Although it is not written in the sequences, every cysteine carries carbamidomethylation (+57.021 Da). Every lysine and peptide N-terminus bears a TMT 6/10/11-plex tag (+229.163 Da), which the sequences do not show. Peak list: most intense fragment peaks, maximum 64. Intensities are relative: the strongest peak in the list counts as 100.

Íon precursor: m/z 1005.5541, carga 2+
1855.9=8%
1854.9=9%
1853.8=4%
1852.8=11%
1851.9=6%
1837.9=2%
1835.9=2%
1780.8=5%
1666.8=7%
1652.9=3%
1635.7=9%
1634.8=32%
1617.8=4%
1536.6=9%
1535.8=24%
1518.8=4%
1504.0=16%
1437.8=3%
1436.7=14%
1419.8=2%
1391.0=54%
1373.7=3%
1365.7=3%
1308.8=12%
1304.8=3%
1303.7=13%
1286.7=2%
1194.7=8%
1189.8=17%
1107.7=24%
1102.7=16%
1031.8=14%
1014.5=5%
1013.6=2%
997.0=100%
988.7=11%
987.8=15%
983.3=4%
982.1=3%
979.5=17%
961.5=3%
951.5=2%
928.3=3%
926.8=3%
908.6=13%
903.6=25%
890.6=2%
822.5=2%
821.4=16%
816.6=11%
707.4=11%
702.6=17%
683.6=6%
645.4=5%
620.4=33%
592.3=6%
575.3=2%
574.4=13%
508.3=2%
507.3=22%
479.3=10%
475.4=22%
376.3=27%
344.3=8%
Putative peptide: NYISNSAQSNGAVVK - high
Modifications: only the fixed ones | Monoisotopic mass: 2009.0947 Da | Bond coverage: 14 of 14 | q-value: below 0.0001 | Measured neutral mass: 2009.094 Da | Order not fixed by the main ion series: none
Assignments:
ion	m/z
b1	344.3
y1	376.3
y2	475.4
a2	479.3
b2	507.3
b2 iso1	508.3
y3	574.4
y3 iso1	575.3
a3	592.3
b3	620.4
y4	645.4
y5	702.6
b4	707.4
y6	816.6
b5	821.4
b5 iso1	822.5
b6-H2O	890.6
y7	903.6
b6	908.6
a7	951.5
b7-H2O	961.5
b7	979.5
precursor-H2O++	997.0
y8-H2O	1013.6
y8	1031.8
y9	1102.7
b8	1107.7
y10	1189.8
b9	1194.7
y11-NH3	1286.7
y11	1303.7
y11 iso1	1304.8
b10	1308.8
b11	1365.7
y12	1391.0
b12-NH3	1419.8
b12	1436.7
b12 iso1	1437.8
y13	1504.0
b13-NH3	1518.8
b13	1535.8
b13 iso1	1536.6
b14-NH3	1617.8
b14	1634.8
b14 iso1	1635.7
y14	1666.8

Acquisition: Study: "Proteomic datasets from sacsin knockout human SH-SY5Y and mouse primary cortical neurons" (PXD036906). The specimen is from Mus musculus. Digested with trypsin. Fragmentation used: CID. The fragment scans are low resolution (about ±0.5 m/z).